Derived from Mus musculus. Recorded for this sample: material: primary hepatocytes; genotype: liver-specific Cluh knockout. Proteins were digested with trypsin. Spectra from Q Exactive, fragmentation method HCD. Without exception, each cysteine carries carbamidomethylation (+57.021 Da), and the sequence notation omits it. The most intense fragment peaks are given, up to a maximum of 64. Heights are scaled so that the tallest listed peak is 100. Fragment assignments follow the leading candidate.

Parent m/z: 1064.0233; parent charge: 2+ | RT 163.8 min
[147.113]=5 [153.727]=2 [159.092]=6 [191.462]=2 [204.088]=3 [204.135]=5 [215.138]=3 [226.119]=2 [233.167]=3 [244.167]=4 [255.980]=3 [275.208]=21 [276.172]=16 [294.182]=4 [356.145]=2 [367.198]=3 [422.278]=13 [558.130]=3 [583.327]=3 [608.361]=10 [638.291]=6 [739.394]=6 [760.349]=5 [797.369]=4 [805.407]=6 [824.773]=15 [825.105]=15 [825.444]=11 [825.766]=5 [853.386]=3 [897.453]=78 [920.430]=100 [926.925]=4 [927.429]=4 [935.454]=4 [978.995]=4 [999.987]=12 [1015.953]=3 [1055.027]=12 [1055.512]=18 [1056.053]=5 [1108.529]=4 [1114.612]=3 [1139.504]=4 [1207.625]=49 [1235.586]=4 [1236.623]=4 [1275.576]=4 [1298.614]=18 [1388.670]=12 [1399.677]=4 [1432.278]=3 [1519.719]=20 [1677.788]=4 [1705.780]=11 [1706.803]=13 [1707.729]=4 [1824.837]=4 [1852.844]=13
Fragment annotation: 920.430 b8, 1207.625 y9, 275.208 y2, 1519.719 b13, 1055.512 precursor-NH3^2+, 276.172 internal FK, 1852.844 b15, 422.278 y3, 1055.027 precursor-H2O^2+, 1388.670 b12, 1705.780 b14, 608.361 y4, 739.394 y5, 159.092 imm(W), 638.291 b11^2+, 805.407 b7, 147.113 y1, 760.349 b13^2+, 927.429 b15^2+ isotope, 1677.788 a14, 1275.576 b11, 926.925 b15^2+, 853.386 b14^2+, 356.145 internal PEE
Proposed peptide: MREFGIADPEEIMWFKK (0.99)
Monoisotopic mass: 2126.0329 Da | Bonds covered: 8 of 16 | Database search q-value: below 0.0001 | From protein: Peroxisomal acyl-coenzyme A oxidase 1 (Acox1, Q9R0H0) | Protein positions: 74-90 | Stretches of unproven order: M1-A7, P9-E11